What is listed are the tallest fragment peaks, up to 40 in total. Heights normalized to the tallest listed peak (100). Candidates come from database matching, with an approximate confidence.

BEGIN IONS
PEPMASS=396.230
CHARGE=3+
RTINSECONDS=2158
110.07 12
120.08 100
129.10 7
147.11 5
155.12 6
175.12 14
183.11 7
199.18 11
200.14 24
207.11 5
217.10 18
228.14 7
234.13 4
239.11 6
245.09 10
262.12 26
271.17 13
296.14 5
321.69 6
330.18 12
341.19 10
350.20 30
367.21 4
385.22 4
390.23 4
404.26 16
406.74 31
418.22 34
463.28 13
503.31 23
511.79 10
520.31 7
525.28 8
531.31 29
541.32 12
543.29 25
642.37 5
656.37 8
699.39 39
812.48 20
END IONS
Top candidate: FNLIGTHRTK
ID confidence: tentative
Not ruled out: FLNIGTHRTK - doubtful
Two adjacent residues could be the other way round.
Neutral mass: 1185.668 Da
Peak labels, taking the likeliest candidate:
m/z 147.11: y1
m/z 404.26: y3
m/z 541.32: y4
m/z 271.17: y4²⁺
m/z 642.37: y5
m/z 321.69: y5²⁺
m/z 699.39: y6
m/z 350.20: y6²⁺
m/z 812.48: y7
m/z 406.74: y7²⁺
m/z 463.28: y8²⁺
m/z 520.31: y9²⁺
m/z 262.12: b2
m/z 129.10: y1-H2O
m/z 341.19: y6-H2O²⁺
m/z 511.79: y9-NH3²⁺
m/z 245.09: b2-NH3
m/z 234.13: a2
m/z 390.23: prec-H2O³⁺
m/z 200.14: internal-NL-CO
m/z 228.14: internal-NL
m/z 239.11: internal-TH
m/z 296.14: internal-GTH
m/z 110.07: immonium H
m/z 120.08: immonium F

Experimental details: Species of origin: Homo sapiens. For these spectra the fragmentation method was HCD.